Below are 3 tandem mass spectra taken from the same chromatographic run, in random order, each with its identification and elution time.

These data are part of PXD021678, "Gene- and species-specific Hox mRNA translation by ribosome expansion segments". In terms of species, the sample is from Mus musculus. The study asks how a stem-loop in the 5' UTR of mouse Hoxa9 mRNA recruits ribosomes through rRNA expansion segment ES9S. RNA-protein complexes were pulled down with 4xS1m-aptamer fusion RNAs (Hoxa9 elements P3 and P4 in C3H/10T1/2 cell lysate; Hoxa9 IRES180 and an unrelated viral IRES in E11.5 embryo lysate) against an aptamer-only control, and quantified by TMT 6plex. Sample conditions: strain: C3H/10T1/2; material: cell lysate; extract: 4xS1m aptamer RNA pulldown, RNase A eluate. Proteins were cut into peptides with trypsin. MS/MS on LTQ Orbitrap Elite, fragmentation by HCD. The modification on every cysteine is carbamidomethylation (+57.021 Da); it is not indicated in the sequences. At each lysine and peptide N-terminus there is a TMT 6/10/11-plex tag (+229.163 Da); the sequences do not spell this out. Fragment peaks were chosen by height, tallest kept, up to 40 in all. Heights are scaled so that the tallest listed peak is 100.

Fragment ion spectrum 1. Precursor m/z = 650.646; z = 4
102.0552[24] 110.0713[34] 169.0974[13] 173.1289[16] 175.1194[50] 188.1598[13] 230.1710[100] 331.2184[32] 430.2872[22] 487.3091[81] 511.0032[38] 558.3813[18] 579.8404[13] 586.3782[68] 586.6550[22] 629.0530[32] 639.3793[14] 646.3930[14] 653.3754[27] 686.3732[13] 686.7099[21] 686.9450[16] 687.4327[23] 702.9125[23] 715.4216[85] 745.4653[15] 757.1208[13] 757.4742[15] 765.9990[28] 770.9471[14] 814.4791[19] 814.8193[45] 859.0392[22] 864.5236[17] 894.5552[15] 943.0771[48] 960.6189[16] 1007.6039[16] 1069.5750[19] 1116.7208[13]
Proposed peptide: TVGVEPAADGKGVVVVMKR
Reliability: very strong
Peak labels:
imm. E	102.0552
int(PA)	169.0974
y1	175.1194
whole tag	230.1710
b1	331.2184
b2	430.2872
b3	487.3091
y10 3+	511.0032
a4	558.3813
b4	586.3782
y14 3+	629.0530
parent-NH3 4+	646.3930
b5	715.4216
y4-NH3	745.4653
y18 3+	757.1208
y10 2+	765.9990
b12 2+	770.9471
y12 2+	859.0392
y13 2+	894.5552
y14 2+	943.0771
y6	960.6189
y15 2+	1007.6039
b9	1069.5750
y8	1116.7208
RT (min): 150.0

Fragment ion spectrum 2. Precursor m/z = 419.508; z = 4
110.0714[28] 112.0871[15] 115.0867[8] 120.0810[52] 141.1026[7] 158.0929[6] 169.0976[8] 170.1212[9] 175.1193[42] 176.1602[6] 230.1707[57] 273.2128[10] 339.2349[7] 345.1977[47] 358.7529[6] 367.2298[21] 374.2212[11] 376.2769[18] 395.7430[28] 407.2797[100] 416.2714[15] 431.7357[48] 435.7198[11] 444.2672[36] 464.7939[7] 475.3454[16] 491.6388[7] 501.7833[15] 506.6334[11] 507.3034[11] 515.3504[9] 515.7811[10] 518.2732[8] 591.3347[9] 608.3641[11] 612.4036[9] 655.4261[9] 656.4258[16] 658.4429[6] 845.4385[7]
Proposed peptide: DVFRDPALKR
Reliability: very strong
Peak labels:
imm. R-NH3	112.0871
imm. F	120.0810
int(PA-CO)	141.1026
y1-NH3	158.0929
int(PA)	169.0976
y1	175.1193
whole tag	230.1707
b1	345.1977
y4 2+	358.7529
b4 2+	374.2212
y5 2+	407.2797
a2	416.2714
b5 2+	431.7357
b2	444.2672
y6 2+	464.7939
y2-NH3	515.3504
b7 2+	515.7811
int(VFRD)	518.2732
b3	591.3347
b5-NH3	845.4385
RT (min): 133.3

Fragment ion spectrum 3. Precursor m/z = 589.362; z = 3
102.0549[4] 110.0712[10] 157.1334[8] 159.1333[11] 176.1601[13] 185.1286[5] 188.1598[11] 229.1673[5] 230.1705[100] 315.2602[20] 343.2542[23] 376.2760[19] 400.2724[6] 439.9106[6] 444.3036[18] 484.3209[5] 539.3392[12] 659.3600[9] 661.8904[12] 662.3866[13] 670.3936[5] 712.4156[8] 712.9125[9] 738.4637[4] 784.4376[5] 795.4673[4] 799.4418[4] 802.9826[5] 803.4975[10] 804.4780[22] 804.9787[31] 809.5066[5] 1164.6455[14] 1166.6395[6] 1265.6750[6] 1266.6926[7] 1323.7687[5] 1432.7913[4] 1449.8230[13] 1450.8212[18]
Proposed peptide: ITPEEAKYK
Reliability: very strong
Peak labels:
imm. E	102.0549
whole tag	230.1705
a1	315.2602
b1	343.2542
y1	376.2760
b2	444.3036
y4 2+	484.3209
y2	539.3392
y7 2+	661.8904
y7 2+ M+1	662.3866
b4	670.3936
y8 2+	712.4156
y8 2+ M+1	712.9125
int(PEEAK)	784.4376
b5	799.4418
RT (min): 131.9